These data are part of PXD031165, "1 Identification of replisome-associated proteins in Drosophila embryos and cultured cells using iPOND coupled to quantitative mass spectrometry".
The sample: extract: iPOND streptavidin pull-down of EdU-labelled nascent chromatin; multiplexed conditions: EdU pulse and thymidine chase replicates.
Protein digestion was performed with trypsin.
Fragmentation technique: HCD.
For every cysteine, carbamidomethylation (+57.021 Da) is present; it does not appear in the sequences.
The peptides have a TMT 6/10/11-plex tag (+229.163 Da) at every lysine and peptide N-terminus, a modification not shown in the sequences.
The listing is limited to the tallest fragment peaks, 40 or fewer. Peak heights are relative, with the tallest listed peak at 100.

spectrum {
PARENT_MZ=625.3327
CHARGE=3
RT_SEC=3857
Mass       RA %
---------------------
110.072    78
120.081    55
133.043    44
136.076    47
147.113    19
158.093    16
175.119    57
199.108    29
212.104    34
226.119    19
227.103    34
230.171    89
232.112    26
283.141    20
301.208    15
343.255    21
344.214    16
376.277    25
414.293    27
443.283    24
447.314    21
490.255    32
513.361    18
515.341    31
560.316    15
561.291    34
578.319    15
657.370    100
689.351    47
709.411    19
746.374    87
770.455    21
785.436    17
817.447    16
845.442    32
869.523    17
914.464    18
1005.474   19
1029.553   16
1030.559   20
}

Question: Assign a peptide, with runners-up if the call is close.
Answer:
1) MEAQGVCVIPNASIR, very high, 99%

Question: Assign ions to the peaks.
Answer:
175.119	y1
560.316	y5
657.370	y6
770.455	y7
869.523	y8
1029.553	y9
490.255	b2
561.291	b3
689.351	b4
746.374	b5
845.442	b6
1005.474	b7
158.093	y1-NH3
817.447	a6
283.141	PNA internal
133.043	imm(C(cam))
230.171	intact tag
1030.559	y9 iso1

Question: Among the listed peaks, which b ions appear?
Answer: b2, b3, b4, b5, b6 and b7.

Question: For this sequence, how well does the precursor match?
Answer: By calculation the m/z is 625.3324, which means an error of +0.5 ppm.

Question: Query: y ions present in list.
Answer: y1, y5, y6, y7, y8 and y9.